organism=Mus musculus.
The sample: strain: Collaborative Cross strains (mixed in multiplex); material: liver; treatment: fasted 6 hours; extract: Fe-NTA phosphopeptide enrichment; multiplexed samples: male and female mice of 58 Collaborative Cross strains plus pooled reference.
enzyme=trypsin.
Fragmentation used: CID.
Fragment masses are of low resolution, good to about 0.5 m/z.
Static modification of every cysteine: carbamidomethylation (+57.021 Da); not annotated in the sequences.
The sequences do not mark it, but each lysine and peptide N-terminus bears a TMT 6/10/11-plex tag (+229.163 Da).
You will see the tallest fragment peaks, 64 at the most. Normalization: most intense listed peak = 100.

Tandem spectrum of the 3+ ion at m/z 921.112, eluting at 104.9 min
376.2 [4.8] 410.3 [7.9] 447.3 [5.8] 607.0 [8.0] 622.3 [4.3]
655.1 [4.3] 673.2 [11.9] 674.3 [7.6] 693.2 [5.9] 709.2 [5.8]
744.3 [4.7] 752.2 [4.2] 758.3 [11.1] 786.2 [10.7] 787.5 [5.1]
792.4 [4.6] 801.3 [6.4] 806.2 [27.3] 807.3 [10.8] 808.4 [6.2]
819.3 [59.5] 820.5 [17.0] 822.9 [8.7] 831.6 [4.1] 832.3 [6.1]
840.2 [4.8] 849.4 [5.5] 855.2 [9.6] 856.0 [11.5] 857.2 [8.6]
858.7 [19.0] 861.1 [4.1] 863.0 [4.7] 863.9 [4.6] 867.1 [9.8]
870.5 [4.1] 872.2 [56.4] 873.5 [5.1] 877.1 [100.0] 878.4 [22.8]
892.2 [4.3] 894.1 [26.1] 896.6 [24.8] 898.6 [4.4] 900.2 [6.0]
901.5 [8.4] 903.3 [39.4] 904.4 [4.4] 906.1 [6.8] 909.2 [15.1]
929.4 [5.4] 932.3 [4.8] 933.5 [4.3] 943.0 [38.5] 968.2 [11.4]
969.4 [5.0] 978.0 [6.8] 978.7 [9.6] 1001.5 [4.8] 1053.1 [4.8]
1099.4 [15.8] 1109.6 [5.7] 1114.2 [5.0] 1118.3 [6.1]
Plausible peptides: {"GGDYALAPGSQTSDLS(ph)LPDCKA": "60%", "GGDYALAPGSQTS(ph)DLSLPDCKA": "35%"}
The doubt is over which residue is modified.
Source protein: MHC H-2K antigen (H2-K1, Q31141)
Residues: 339-360
Explained peaks under the best match:
447.3  y_2
622.3  b_4
693.2  b_5
758.3  y_11++
801.3  y_5-H2O
806.2  b_6
807.3  b_6 iso1
819.3  y_5
820.5  y_5 iso1
877.1  b_7
894.1  y_15-H3PO4++ or y_14++
929.4  y_16-H3PO4++
932.3  y_6
943.0  y_15++
978.7  y_16++
1001.5  y_7-H3PO4
1099.4  y_7
1118.3  b_10